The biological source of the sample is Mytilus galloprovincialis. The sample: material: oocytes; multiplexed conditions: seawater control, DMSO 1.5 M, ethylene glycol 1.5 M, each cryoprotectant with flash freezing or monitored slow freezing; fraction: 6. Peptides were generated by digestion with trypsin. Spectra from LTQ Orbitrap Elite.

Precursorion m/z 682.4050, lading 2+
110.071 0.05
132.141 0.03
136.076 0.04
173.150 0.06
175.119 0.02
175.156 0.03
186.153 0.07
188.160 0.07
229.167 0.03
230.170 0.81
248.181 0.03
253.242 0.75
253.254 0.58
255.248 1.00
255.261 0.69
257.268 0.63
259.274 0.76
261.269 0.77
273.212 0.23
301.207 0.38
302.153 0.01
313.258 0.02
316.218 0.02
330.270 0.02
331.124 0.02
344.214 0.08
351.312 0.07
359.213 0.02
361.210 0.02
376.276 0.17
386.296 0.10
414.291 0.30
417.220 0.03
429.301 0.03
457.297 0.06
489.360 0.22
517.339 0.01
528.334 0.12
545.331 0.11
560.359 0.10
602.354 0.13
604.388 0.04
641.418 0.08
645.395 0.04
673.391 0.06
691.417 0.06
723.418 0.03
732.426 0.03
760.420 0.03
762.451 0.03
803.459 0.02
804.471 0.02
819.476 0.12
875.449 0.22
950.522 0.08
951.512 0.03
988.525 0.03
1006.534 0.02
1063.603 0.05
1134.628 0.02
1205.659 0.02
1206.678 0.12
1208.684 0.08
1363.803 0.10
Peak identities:
376.276,y1
489.360,y2
604.388,y3
691.417,y4
762.451,y5
819.476,y6
950.522,y7
1063.603,y8
301.207,b1
414.291,b2
545.331,b3
602.354,b4
673.391,b5
760.420,b6
875.449,b7
988.525,b8
273.212,a1
386.296,a2
517.339,a3
645.395,a5
732.426,a6
1363.803,precursor
302.153,internal-LMG
331.124,internal-GASD
230.170,cleaved tag
Best hit: (+229.16)-ALMGASDLK(+229.16)
Match probability: 0.99
Theoretical neutral mass: 1362.7947 Da | Precursor mass error: +0.6 ppm | Share of listed intensity explained: 34% | Bonds covered: 8 of 8 | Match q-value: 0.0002